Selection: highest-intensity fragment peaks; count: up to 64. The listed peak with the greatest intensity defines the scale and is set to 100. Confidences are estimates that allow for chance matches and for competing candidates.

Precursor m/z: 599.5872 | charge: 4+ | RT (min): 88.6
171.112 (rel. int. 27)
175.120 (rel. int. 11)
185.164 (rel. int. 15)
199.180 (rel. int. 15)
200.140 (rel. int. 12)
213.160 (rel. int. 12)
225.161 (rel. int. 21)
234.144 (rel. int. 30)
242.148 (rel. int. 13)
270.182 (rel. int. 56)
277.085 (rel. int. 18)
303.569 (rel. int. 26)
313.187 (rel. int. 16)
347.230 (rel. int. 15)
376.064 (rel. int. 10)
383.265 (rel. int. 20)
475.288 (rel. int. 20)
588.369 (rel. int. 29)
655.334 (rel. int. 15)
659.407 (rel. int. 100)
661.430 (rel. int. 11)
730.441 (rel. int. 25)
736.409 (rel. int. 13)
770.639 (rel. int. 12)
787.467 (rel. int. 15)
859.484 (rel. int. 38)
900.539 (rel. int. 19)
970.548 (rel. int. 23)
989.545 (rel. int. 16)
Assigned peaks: b2 at 171.112; internal VI-28 at 185.164; internal VI at 213.160; y2 at 234.144; internal LQ at 242.148; b3 at 270.182; internal M(+15.99)E at 277.085; internal ALQ at 313.187; y3 at 347.230; b4 at 383.265; y4 at 475.288; y5 at 588.369; y6 at 659.407; y7 at 730.441; y8 at 859.484
Proposed peptide: LGVIIDLAHVSVATM(+15.99)EAALQLSK [probable]
Modifications: oxidation on M15; Theoretical neutral mass: 2394.3192 Da; Bond coverage: 10 of 22; Protein: Dipeptidase 1 (DPEP1, Q3SZM7); Precursor neutral mass: 2394.320 Da

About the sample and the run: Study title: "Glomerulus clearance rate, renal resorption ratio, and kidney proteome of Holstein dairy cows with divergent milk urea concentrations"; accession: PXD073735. Species of origin: Bos taurus. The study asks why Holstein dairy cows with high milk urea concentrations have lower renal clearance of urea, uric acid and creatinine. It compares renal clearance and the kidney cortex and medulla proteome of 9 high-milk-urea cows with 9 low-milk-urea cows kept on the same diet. Conditions of this sample: strain: German Holstein; material: kidney cortex and medulla; medium: total mixed ration, 15% crude protein. Proteins were subjected to digestion with trypsin. Instrument for these spectra: Q Exactive HF.